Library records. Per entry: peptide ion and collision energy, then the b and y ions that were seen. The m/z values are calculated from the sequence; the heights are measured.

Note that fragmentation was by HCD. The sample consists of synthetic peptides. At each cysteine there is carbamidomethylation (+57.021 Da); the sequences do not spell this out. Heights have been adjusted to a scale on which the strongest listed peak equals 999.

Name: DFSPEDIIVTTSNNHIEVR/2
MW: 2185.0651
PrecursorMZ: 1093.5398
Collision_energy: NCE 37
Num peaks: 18
175.119 249 y1
263.103 211 b2
274.187 332 y2
350.135 122 b3
403.230 169 y3
516.314 124 y4
653.373 151 y5
691.257 117 b6
767.416 106 y6
804.341 139 b7
881.459 82 y7
968.491 319 y8
1069.538 454 y9
1170.586 994 y10
1269.655 999 y11
1382.739 627 y12
1495.823 136 y13
1610.850 84 y14

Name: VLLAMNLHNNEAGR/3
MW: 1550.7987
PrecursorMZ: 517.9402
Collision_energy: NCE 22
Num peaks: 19
213.160 226 b2
232.140 3 y2
303.178 9 y3
326.244 39 b3
397.281 7 b4
399.186 10 y7++
432.220 3 y4
455.728 12 y8++
512.750 32 y9++
546.263 4 y5
578.270 118 y10++
613.788 316 y11++
660.306 16 y6
670.330 999 y12++
726.872 105 y13++
797.365 19 y7
910.449 8 y8
1024.492 2 y9
1155.532 2 y10

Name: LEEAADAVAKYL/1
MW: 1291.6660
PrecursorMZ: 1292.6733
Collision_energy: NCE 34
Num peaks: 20
243.134 886 b2
295.165 323 y2
372.177 760 b3
423.260 561 y3
443.214 632 b4
494.297 369 y4
514.251 464 b5
593.366 99 y5
629.278 999 b6
664.403 124 y6
700.315 996 b7
779.430 58 y7
799.383 339 b8
850.467 53 y8
870.420 97 b9
921.504 23 y9
998.515 35 b10
1050.547 27 y10
1161.579 388 b11
1179.589 43 y11

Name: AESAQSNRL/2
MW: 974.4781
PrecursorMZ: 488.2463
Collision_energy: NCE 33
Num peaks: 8
201.087 379 b2
288.119 77 b3
309.172 54 y5++
402.246 54 y3
489.278 386 y4
617.337 493 y5
688.374 210 y6
775.406 999 y7

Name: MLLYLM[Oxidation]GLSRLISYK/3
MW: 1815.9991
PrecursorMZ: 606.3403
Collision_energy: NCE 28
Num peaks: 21
147.113 27 y1
245.132 325 b2
310.176 20 y2
358.216 80 b3
390.242 15 y6++
397.208 52 y3
433.758 5 y7++
510.292 9 y4
518.811 26 y9++
521.279 10 b4
592.329 82 y10++
623.376 8 y5
648.871 237 y11++
730.403 529 y12++
786.945 999 y13++
843.487 214 y14++
866.509 9 y7
951.504 5 b8
1036.615 19 y9
1183.650 9 y10
1296.734 4 y11

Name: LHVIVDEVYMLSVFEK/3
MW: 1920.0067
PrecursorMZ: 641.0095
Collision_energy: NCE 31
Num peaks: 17
147.113 234 y1
251.150 437 b2
276.155 71 y2
350.219 461 b3
423.224 434 y3
463.303 243 b4
522.292 200 y4
562.371 246 b5
609.324 702 y5
677.398 254 b6
722.408 999 y6
806.441 972 b7
853.449 752 y7
905.509 899 b8
1016.512 625 y8
1068.572 217 b9
1199.613 51 b10

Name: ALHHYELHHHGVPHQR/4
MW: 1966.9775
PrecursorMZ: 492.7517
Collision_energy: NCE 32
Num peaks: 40
175.119 80 y1
185.128 39 b2
220.622 127 y3++
269.148 620 y4++
303.178 184 y2
322.187 212 b3
323.171 121 y8+++
347.193 20 y6++
368.857 51 y9+++
376.180 41 b6++
406.551 46 y10+++
415.723 354 y7++
425.876 67 b10+++
440.236 335 y3
444.883 125 b11+++
459.246 89 b4
477.906 19 b12+++
484.252 210 y8++
501.251 21 b8++
503.920 84 y12+++
537.289 999 y4
549.606 450 y13+++
552.782 80 y9++
569.781 63 b9++
595.293 161 y14+++
609.324 60 y10++
622.310 34 b5
636.358 39 y5
638.310 45 b10++
666.821 312 b11++
673.845 82 y11++
693.379 295 y6
716.355 111 b12++
751.352 112 b6
755.377 175 y12++
823.906 73 y13++
830.438 144 y7
864.436 112 b7
1001.495 101 b8
1138.554 21 b9